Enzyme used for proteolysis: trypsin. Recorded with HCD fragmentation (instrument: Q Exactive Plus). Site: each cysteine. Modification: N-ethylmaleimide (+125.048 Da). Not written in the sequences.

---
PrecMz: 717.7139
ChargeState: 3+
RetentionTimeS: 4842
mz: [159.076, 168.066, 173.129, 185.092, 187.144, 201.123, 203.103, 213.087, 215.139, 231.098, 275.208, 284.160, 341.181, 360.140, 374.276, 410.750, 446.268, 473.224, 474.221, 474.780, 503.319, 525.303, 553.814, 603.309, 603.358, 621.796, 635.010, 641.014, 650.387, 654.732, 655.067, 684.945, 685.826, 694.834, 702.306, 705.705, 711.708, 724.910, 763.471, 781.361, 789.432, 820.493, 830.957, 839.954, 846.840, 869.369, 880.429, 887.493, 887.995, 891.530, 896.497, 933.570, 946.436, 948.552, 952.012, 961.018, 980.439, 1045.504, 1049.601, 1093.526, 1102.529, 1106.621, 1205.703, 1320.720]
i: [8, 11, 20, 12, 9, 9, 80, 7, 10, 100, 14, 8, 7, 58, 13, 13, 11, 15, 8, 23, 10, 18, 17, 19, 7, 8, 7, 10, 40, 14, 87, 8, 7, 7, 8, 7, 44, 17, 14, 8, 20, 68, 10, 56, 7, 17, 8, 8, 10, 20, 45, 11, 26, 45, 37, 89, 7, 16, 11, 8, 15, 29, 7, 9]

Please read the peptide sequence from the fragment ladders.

The neutral mass calculated from the precursor m/z 717.7139 and charge 3+ is 2150.120 Da.

y series, reading in from the C-terminus, initial value water plus a proton (19.018):
y2 275.208: +256.190 = maybe K + K
y3 374.276: +99.068 = V
y4 503.319: +129.043 = E
y5 650.387: +147.068 = F
y6 763.471: +113.084 = L/I
y7 820.493: +57.022 = G
y8 891.530: +71.037 = A
y9 948.552: +57.022 = G
y10 1049.601: +101.049 = T
y11 1106.621: +57.020 = G
y13 1320.720: +214.099 = perhaps D + V (order unknown)
Mass difference, last y ion to MH+: 830.41 = an unread stretch

b series, N-terminal end first, starting from the mass of a proton (1.007):
b2 231.098: +230.091 = perhaps E + T, or M + V (order unknown)
b3 360.140: +129.042 = E
b4 473.224: +113.084 = L/I
b? 946.436: +473.212 = an unread stretch
b? 1045.504: +99.068 = V
b? 1102.529: +57.025 = G

b 473.224 plus y 1320.720 differs from the neutral mass plus two protons by 358.19 = an unread stretch
b 946.436 plus y 1320.720 differs from the neutral mass plus two protons by 115.02 = D

Putting the steps together: <gap 230.091>EL<gap 358.19>DVGTGAGLFEV<gap 256.190>. This is not a full sequence. L stands for leucine or isoleucine, which have the same mass.

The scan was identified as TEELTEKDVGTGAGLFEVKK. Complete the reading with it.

TE weighs 230.090, for the gap of 230.091.
TEK weighs 358.185, for the gap of 358.19.
KK weighs 256.190, for the gap of 256.190.
Whole peptide: calculated 2150.111 Da, measured 2150.120.

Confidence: almost certain
Assignments: 159.076 [GT internal], 187.144 [LT-CO internal], 203.103 [a2], 213.087 [b2-H2O], 215.139 [LT internal], 231.098 [b2], 275.208 [y2], 360.140 [b3], 374.276 [y3], 410.750 [y7++], 446.268 [y8++], 473.224 [b4], 474.221 [TEKD internal], 474.780 [y9++], 503.319 [y4], 525.303 [y10++], 553.814 [y11++], 621.796 [b12-H2O++], 641.014 [y18+++], 650.387 [y5], 685.826 [b14-H2O++], 694.834 [b14++], 711.708 [precursor-H2O+++], 724.910 [y14++], 763.471 [y6], 789.432 [y15++], 820.493 [y7], 839.954 [y16++], 880.429 [b17-H2O++], 887.493 [y17-H2O++], 887.995 [y17-H2O++ 13C], 891.530 [y8], 896.497 [y17++], 946.436 [b8], 948.552 [y9], 952.012 [y18-H2O++], 961.018 [y18++], 1045.504 [b9], 1049.601 [y10], 1102.529 [b10], 1106.621 [y11], 1320.720 [y13]